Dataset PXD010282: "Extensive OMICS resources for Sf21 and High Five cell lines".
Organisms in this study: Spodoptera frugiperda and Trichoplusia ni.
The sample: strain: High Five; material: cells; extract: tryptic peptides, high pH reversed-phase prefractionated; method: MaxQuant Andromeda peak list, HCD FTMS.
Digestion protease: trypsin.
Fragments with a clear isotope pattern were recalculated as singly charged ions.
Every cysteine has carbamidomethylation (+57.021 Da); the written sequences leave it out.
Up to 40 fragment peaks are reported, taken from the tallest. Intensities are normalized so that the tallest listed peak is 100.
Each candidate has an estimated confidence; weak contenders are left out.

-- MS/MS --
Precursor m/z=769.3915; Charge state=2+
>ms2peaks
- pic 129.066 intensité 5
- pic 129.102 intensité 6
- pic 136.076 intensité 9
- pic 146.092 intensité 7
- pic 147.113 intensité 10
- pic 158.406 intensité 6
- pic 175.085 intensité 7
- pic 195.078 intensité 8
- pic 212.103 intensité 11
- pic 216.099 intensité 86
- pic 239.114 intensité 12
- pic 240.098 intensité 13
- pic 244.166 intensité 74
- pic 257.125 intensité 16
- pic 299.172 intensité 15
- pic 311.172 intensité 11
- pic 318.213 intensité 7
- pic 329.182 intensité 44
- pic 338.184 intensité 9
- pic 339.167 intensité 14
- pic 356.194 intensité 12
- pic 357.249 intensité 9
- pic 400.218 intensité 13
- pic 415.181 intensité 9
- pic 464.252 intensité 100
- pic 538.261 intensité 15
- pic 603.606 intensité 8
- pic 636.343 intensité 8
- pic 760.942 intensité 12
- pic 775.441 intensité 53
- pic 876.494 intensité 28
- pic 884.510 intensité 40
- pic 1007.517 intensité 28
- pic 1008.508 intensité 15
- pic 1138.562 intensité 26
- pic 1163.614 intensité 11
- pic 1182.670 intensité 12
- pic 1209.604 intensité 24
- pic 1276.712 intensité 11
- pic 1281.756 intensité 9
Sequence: TNLAMMTPTLPGYK
Posterior probability: 0.99
Alternatives: none
Mods: none
Calculated monoisotopic mass: 1536.7680 Da
Precursor mass error: +0.3 ppm
Intensity explained: 56%
Backbone bonds with an ion: 8 of 13
Fragment annotation: y1-H2O 129.102 | imm. Y 136.076 | y1 147.113 | b2 216.099 | internal-NLA 299.172 | b3-H2O 311.172 | b3 329.182 | b4 400.218 | y4 464.252 | y7 775.441 | y8 876.494 | y9 1007.517 | y10 1138.562 | y11 1209.604